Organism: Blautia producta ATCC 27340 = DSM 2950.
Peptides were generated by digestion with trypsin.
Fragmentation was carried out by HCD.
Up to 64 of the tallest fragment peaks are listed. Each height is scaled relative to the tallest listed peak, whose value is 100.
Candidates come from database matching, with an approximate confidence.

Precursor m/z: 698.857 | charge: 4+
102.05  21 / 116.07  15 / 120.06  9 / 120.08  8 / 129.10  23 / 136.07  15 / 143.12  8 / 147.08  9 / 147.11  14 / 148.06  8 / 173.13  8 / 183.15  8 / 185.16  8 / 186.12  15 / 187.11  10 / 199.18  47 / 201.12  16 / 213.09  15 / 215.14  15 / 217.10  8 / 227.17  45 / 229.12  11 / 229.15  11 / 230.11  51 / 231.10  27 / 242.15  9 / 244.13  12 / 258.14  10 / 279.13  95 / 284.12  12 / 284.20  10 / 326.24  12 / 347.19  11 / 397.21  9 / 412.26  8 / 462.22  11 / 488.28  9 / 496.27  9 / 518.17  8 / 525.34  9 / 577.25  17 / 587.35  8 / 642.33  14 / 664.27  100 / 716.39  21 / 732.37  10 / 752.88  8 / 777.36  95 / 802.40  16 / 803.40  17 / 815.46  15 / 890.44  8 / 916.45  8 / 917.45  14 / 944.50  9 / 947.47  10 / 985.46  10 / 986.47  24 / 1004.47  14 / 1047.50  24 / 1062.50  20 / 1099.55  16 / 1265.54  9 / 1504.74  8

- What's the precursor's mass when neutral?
  Evaluating 4 × (m/z − 1.00728) gives 2791.399 Da.

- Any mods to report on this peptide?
  None.

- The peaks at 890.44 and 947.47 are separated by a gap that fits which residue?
  The spacing comes out at 57.03. That corresponds to glycine (G), residue mass 57.02.

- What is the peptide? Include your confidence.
  ILVAAGLTEDDYKDLIDGIISDDAEK
Estimated confidence: secure

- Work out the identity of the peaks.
  imm(E) = 102.05, y_1-H2O = 129.10, imm(Y) = 136.07, y_1 = 147.11, a_2 = 199.18, b_2 = 227.17, int. VAA = 242.15, y_2-H2O = 258.14, int. LVA = 284.20, b_3 = 326.24, y_3 = 347.19, y_4 = 462.22, b_6 = 525.34, y_5 = 577.25, y_6 = 664.27, b_14^2 = 752.88, y_7 = 777.36, y_8 = 890.44, y_9 = 947.47, y_10 = 1062.50, b_14 = 1504.74

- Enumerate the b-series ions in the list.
  b2, b3, b6 and b14.

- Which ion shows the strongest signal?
  The signal at m/z 664.27 is annotated y_6: the last 6 residues (SDDAEK), charge 1+.